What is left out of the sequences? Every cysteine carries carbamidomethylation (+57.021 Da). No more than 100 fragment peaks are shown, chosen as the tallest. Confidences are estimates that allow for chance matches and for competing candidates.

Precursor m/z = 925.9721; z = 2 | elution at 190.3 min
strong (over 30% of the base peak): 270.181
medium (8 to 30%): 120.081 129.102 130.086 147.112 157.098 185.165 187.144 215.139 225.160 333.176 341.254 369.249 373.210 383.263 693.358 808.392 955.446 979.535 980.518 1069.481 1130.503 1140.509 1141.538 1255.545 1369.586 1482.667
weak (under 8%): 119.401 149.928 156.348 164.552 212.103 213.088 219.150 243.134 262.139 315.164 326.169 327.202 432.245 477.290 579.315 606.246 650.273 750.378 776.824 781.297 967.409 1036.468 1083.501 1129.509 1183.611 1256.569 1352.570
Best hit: GVLVLNDANFDNFVADK
Confidence: secure, 99%
PTMs: none; Elemental formula: C83H127N21O27; Calculated monoisotopic mass: 1849.9210 Da; Precursor error: +4.7 ppm; Bonds covered: 14 of 16; Protein: Protein disulfide-isomerase A4 (PDIA4, P13667); Species: Homo sapiens; Residues the ladder does not order: G1-V2, D7-A8
Ion assignments: 147.112: y1+ +K, 262.139: y2+ +D, 333.176: y3+ +A, 432.245: y4+ +V, 579.315: y5+ +F, 693.358: y6+ +N, 808.392: y7+ +D, 955.446: y8+ +F, 1069.481: y9+ +N, 1255.545: y11+ +DA, 1369.586: y12+ +N, 1482.667: y13+ +L, 157.098: b2+ +GV, 270.181: b3+ +L, 369.249: b4+ +V, 130.086: y1-NH3+, 315.164: y3-H2O+, 1352.570: y12-NH3+, 1141.538: b11-NH3+, 129.102: a2+, 341.254: a4+, 327.202: VLN internal, 120.081: imm. F

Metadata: Sample species: Homo sapiens. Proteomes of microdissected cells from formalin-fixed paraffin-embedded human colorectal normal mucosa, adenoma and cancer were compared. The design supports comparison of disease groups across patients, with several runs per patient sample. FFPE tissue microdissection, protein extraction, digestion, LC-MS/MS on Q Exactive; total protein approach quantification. The experiment used HCD for fragmentation.